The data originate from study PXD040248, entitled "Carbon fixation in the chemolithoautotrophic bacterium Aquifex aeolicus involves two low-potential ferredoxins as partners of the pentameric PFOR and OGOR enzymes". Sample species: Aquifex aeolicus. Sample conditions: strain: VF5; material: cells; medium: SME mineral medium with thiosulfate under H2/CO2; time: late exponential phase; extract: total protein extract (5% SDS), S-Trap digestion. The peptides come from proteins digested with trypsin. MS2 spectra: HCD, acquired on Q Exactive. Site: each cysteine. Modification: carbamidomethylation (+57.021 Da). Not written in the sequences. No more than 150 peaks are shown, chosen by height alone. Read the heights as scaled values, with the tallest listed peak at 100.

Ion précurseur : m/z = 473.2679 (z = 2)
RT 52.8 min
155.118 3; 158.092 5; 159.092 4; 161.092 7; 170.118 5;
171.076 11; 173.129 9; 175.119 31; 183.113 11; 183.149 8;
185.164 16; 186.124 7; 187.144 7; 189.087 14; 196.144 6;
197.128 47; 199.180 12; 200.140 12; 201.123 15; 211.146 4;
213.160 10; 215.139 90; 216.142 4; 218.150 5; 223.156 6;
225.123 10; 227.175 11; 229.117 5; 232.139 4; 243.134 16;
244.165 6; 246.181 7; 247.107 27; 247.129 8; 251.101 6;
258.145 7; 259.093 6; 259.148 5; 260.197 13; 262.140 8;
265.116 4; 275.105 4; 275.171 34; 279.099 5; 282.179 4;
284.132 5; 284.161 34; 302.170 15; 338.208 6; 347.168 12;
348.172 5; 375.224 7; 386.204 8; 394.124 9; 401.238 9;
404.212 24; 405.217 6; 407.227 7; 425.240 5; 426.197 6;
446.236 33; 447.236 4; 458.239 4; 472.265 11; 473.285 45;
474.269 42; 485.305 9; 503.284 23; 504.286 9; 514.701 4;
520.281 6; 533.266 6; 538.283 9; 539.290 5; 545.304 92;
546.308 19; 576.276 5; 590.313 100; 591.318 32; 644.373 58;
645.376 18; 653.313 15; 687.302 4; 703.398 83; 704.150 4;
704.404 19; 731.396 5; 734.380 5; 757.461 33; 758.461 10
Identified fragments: 218.150 y2 +AK; 275.171 y3 +G; 404.212 y4 +E; 503.284 y5 +V; 590.313 y6 +S; 703.398 y7 +L; 243.134 b2 +EI; 200.140 y2-H2O; 201.123 y2-NH3; 258.145 y3-NH3; 386.204 y4-H2O; 225.123 b2-H2O; 338.208 b3-H2O; 425.240 b4-H2O; 215.139 a2; 216.142 a2 isotope; 405.217 y4 isotope; 504.286 y5 isotope; 591.318 y6 isotope; 704.404 y7 isotope
Putative peptide: EILSVEGAK - 99%
Mods: none
Elemental formula: C41H72N10O15
Bond coverage: 6 of 8
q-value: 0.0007
From protein: N5-carboxyaminoimidazole ribonucleotide synthase (purK, O66608)
Protein positions: 309-317
Protein's organism: Aquifex aeolicus